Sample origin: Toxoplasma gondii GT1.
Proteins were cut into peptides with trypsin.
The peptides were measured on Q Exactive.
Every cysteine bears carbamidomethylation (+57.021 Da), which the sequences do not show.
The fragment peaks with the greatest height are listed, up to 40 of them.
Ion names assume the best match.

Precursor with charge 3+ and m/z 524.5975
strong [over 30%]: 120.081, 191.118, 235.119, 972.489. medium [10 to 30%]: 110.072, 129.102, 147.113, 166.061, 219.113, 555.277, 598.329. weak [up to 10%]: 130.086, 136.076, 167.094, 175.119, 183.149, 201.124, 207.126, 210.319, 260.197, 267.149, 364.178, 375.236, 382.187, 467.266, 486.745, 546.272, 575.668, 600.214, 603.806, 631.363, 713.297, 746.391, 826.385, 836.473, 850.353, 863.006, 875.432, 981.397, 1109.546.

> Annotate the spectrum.
110.072 [immonium H] | 120.081 [immonium F] | 129.102 [y(1)-H2O] | 130.086 [y(1)-NH3] | 147.113 [y(1)] | 191.118 [a(2)] | 207.126 [internal-PH-CO] | 219.113 [b(2)] | 235.119 [internal-PH] | 260.197 [y(2)] | 382.187 [internal-FPH] | 486.745 [y(8)++] | 546.272 [y(9)-H2O++] | 555.277 [y(9)++] | 600.214 [internal-PEDEE] | 603.806 [y(10)++] | 631.363 [y(5)] | 713.297 [internal-PEDEEL] | 746.391 [y(6)] | 826.385 [b(7)] | 875.432 [y(7)] | 972.489 [y(8)] | 1109.546 [y(9)]

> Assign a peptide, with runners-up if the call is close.
AFFPHPEDEELLK, probability 0.99